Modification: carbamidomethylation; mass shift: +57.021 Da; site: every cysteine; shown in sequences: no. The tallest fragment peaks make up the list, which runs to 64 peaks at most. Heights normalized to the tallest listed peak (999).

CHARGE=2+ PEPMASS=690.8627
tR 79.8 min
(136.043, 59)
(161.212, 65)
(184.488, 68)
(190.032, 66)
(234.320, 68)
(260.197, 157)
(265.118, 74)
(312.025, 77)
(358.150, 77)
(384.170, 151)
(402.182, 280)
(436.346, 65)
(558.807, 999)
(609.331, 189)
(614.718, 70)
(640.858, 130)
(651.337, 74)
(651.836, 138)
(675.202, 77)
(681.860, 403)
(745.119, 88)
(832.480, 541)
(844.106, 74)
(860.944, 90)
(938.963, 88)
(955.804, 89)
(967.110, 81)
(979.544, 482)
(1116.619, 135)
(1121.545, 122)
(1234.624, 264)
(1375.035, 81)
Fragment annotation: 260.197 -> y2 +LK | 832.480 -> y7 | 979.544 -> y8 +F | 1116.619 -> y9 +H | 558.807 -> y9 2+ | 609.331 -> y10 2+ +T | 265.118 -> b2 +YT | 402.182 -> b3 +H | 1121.545 -> b9 | 1234.624 -> b10 +L | 384.170 -> b3-H2O | 681.860 -> parent-H2O 2+
Peptide call: YTHFGSK[+100.0160]TVLK
Confidence: 99%
Modified residues: succinylation on K7; Molecular formula: C64H97N15O19; Mass error: +1.7 ppm; Intensity explained: 70%; Bond coverage: 6 of 10; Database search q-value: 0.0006; From protein: 2-methoxy-6-polyprenyl-1,4-benzoquinol methylase, mitochondrial (COQ5, P49017); Organism: Saccharomyces cerevisiae

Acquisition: Sample organism: Saccharomyces cerevisiae. Sample conditions: material: mitochondria (mitoplasts); genotype: wild type; extract: anti-succinyllysine enrichment. The proteins had been digested by trypsin. How were the spectra acquired? On LTQ Orbitrap Elite, using HCD.